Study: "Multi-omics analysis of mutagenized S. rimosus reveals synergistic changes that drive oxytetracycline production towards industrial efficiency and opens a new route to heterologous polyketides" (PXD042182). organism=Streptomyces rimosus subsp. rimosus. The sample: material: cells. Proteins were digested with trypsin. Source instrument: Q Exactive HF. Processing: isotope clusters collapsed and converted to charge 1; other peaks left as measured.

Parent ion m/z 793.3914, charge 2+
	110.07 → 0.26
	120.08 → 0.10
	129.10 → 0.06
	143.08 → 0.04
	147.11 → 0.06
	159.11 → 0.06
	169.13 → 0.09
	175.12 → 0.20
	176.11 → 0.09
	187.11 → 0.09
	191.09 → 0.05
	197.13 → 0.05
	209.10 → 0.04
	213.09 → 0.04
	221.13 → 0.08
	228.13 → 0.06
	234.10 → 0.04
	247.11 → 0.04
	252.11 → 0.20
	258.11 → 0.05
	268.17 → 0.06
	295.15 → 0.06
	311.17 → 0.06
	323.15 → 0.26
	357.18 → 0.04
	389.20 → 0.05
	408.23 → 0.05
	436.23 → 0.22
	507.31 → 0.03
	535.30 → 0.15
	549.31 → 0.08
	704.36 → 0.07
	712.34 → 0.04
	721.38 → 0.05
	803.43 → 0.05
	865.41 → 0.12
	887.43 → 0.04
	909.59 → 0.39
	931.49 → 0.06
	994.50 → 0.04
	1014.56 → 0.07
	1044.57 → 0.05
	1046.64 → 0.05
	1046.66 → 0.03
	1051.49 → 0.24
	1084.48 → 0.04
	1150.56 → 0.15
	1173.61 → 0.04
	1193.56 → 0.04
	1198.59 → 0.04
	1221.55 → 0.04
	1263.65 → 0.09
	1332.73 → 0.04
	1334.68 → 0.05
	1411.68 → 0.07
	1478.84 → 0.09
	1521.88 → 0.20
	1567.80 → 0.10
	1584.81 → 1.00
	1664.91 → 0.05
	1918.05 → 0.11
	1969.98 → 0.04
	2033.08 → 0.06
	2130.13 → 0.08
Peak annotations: 147.11 is y1 +K; 549.31 is y5; 865.41 is y9; 1051.49 is y10 +W; 1150.56 is y11 +V; 1263.65 is y12 +L; 1334.68 is y13 +A; 252.11 is b3 +GGH; 323.15 is b4 +A; 436.23 is b5 +L; 535.30 is b6 +V; 721.38 is b7 +W; 129.10 is y1-H2O; 234.10 is b3-H2O; 295.15 is a4; 408.23 is a5; 507.31 is a6; 110.07 is imm(H)
Peptide: GGHALVWGGSDTGLMK
Match probability: 90%
Formula: C69H108N20O21S; Error: -2.3 ppm; Share of listed intensity explained: 34%; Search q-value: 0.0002; From protein: Cytokinin riboside 5'-monophosphate phosphoribohydrolase (fas4, A0ABY3YXU8); Position in protein: 30-45; Species: Streptomyces rimosus; Precursor neutral mass: 1584.768 Da; Stretches of unproven order: G1-H3, G8-D11, T12-M15